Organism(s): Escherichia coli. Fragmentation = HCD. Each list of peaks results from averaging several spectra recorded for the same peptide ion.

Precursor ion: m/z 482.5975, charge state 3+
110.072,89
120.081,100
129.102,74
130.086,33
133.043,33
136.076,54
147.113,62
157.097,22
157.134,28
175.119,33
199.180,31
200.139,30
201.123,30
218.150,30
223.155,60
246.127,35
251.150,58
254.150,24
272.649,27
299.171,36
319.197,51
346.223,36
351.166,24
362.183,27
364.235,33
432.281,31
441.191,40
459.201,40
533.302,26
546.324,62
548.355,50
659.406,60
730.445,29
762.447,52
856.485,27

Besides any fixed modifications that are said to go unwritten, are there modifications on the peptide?
Yes, it has carbamidomethylation on C4.

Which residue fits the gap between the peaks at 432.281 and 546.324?
They sit 114.043 apart, and that matches asparagine (N) (residue mass 114.043).

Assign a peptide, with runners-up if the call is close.
QAVC(cam)IGSALNITAK
Assignment confidence: almost certain, 99%
Competing matches: none

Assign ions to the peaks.
y1-H2O at 129.102, y1-NH3 at 130.086, immonium C(cam) at 133.043, y1 at 147.113, y2-H2O at 200.139, y2-NH3 at 201.123, y2 at 218.150, b3 at 299.171, y3 at 319.197, y4 at 432.281, b4-H2O at 441.191, b4 at 459.201, y5 at 546.324, y6 at 659.406, y7 at 730.445, y9-H2O at 856.485

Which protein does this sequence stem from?
Outer membrane lipoprotein RcsF (rcsF, P69411), residues 121 to 134.

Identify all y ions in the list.
y1, y2, y3, y4, y5, y6 and y7.

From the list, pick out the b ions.
b3 and b4.